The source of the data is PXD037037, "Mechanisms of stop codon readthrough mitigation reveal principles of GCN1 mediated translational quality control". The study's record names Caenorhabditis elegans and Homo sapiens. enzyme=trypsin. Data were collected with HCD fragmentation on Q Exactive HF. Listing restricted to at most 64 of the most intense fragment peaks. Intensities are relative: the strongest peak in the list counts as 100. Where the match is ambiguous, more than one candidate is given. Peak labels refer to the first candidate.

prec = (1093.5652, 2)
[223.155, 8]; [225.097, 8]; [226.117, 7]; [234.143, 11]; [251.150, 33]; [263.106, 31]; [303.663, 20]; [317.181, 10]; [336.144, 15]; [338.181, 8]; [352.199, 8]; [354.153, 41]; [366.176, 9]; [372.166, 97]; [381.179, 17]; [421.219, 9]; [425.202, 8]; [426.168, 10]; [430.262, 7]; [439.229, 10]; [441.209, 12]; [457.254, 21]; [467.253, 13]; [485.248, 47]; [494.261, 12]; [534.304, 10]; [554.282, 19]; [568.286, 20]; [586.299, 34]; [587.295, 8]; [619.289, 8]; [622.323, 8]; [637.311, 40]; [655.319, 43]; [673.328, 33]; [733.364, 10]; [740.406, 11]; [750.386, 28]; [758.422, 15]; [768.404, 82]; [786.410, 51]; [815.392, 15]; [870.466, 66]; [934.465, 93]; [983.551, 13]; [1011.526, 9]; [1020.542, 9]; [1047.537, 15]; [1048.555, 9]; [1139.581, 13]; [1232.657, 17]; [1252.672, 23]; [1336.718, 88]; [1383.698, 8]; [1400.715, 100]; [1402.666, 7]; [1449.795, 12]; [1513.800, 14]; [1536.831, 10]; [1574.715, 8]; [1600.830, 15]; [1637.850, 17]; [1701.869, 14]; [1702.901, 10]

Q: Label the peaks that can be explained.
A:
mz,ion
234.143,y2
381.179,y3
494.261,y4
622.323,y5
750.386,y6
934.465,y8
1047.537,y9
1400.715,y12
1513.800,y13
1600.830,y14
1701.869,y15
372.166,b3
485.248,b4
586.299,b5
673.328,b6
786.410,b7
1011.526,b9
1139.581,b10
1252.672,b11
317.181,y3-64
430.262,y4-64
870.466,y8-64
983.551,y9-64
1336.718,y12-64
1383.698,y12-17
1449.795,y13-64
1536.831,y14-64
354.153,b3-18
568.286,b5-18
655.319,b6-18
768.404,b7-18
457.254,a4
758.422,a7
223.155,internal HL-28
225.097,internal SH
226.117,internal PQ
251.150,internal HL
338.181,internal SHL
352.199,internal HLT
439.229,internal SHLT
441.209,internal PSQQ

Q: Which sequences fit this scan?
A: FSHLTSLPQQLPSQQLM(+15.99)SK 0.99

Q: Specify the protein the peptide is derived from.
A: La-related protein 1 (LARP1, Q6PKG0, Homo sapiens), residues 579 to 597.

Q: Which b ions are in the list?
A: b3, b4, b5, b6, b7, b9, b10 and b11.

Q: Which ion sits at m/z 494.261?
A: m/z 494.261 corresponds to y4, i.e. the last 4 residues (LMSK), charge 1+.